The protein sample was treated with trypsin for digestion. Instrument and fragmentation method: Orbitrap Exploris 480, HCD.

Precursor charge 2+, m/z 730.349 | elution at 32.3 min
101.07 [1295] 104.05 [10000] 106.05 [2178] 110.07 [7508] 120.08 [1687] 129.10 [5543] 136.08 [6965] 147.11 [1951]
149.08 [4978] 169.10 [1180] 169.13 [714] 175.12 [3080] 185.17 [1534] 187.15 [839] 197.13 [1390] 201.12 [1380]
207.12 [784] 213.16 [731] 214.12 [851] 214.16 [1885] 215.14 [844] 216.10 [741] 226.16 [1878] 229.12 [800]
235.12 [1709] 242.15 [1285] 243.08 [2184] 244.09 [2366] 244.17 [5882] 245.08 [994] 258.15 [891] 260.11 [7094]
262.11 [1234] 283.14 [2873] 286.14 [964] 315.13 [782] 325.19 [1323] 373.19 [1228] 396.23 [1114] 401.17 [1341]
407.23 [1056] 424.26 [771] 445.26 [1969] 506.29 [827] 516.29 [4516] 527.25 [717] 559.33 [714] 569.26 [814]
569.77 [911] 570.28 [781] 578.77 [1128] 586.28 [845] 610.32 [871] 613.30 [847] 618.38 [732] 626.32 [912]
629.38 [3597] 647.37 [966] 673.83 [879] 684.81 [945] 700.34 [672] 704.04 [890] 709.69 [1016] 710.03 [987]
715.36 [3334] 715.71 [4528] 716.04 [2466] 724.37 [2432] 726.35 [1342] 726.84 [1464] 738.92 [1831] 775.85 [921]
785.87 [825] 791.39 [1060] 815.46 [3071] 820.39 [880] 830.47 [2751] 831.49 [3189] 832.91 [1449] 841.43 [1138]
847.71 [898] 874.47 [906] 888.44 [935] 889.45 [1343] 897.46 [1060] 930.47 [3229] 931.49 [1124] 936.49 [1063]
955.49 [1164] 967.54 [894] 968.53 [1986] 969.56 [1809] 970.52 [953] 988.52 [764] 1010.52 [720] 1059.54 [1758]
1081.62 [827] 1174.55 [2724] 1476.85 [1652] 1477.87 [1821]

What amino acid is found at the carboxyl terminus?
R, arginine.

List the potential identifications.
DGLDEDWLAAAQR
Posterior probability: 0.99

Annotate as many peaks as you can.
516.29: y5, 629.38: y6, 930.47: y8, 175.12: y1, 815.46: y7, 1174.55: y10, 445.26: y4, 1059.54: y9, 401.17: b4, 101.07: imm Q, 578.77: y10-H2O++, 286.14: b3, 258.15: a3

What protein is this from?
Nitrate reductase (DEACI_1356, A0A8S0VWC2), residues 313 to 325.